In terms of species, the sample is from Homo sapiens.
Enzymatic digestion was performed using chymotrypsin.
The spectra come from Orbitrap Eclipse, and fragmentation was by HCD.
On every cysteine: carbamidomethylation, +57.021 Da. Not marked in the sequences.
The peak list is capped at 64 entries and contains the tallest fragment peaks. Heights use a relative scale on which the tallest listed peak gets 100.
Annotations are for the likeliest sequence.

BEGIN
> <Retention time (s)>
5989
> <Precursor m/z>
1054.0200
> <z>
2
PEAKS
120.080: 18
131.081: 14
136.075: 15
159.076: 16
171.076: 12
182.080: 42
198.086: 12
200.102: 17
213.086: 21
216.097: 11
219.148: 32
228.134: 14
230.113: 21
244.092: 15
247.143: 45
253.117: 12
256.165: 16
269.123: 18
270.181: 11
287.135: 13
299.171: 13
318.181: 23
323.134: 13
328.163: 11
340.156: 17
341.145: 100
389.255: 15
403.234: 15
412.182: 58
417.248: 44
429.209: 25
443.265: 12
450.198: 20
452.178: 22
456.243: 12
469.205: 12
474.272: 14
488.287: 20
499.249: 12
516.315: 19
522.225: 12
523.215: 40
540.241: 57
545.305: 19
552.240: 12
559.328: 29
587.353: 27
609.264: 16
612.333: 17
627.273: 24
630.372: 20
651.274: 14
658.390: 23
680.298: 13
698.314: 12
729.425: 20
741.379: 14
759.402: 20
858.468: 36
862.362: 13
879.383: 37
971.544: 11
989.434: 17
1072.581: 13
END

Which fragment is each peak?
182.080: y1 +Y
253.117: y2 +A
879.383: y8
247.143: b2 +VF
417.248: b4 +IG
516.315: b5 +V
587.353: b6 +A
658.390: b7 +A
729.425: b8 +A
858.468: b9 +E
971.544: b10 +L
450.198: y4-H2O
862.362: y8-NH3
989.434: y9-H2O
219.148: a2
389.255: a4
228.134: int. GVA
269.123: int. AQS-H2O
270.181: int. IGV
287.135: int. AQS
299.171: int. GVAA
318.181: int. FIG
328.163: int. QAQ
341.145: int. QPD
412.182: int. PDQA
469.205: int. QPDQ
540.241: int. PDQAQ
627.273: int. PDQAQS
120.080: Imm-F
136.075: Imm-Y

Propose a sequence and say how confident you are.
{"VFIGVAAAELEQPDQAQSAY": "near certain"}